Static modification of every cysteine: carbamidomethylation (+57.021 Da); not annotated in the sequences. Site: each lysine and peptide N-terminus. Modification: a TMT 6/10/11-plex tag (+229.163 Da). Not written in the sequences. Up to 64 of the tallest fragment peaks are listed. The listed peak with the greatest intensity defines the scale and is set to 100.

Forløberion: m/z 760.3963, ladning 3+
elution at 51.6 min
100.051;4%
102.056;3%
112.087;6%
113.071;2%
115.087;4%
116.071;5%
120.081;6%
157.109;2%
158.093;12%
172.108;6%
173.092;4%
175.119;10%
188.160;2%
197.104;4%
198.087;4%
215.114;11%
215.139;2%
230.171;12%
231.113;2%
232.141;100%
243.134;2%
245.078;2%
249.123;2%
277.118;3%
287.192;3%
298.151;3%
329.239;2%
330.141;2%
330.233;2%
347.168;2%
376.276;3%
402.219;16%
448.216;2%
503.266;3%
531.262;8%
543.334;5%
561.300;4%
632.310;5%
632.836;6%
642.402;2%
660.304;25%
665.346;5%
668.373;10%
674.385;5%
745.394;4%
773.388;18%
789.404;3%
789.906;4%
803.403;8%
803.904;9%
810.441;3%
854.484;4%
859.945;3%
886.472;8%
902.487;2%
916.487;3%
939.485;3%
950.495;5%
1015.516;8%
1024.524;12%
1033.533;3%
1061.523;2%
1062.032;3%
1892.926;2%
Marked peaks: imm. E 102.06, imm. R-NH3 112.09, imm. F 120.08, y1-H2O 157.11, y1-NH3 158.09, y1 175.12, y2-NH3 215.11, LT internal 215.14, whole tag 230.17, y2 232.14, EI internal 243.13, DE internal 245.08, FE-CO internal 249.12, FE internal 277.12, b1 287.19, y3-NH3 330.14, y3 347.17, b2 402.22, y4 448.22, a3 503.27, b3 531.26, y5 561.30, a4 632.31, y11^2 632.84, b4 660.30, b10^2 665.35, y6 674.39, a5 745.39, b5 773.39, b12^2 803.40, b12^2 M+1 803.90, y14^2 810.44, b13^2 859.95, b6 886.47, b14^2 916.49, y16^2 939.49, y8 950.50, b7 1015.52, b16^2 1024.52
Best hit: GDEEIIETGRFEILTDGR
Confidence in the match: very strong, 99%
Other contenders: none found
PTMs: only the fixed ones | Monoisotopic mass: 2278.1644 Da | Precursor error: +1.2 ppm | Matched intensity: 80% | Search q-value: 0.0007 | Protein match: Titin (Ttn, A2ASS6) | Protein positions: 14287-14304 | Species: Mus musculus | Precursor neutral mass: 2278.167 Da | Stretches of unproven order: T8-R10, F11-E12

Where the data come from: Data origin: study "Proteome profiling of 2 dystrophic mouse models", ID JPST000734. The sample comes from Mus musculus. Sample details: strain: C57BL/6 background; material: tibialis anterior muscle; health: mixed: healthy and Duchenne muscular dystrophy models; multiplexed genotypes: wild type, mdx, mdx52 (3 mice each); fraction: IEF fraction 17. Digestion protease: trypsin. Spectra were recorded on Q Exactive using HCD fragmentation.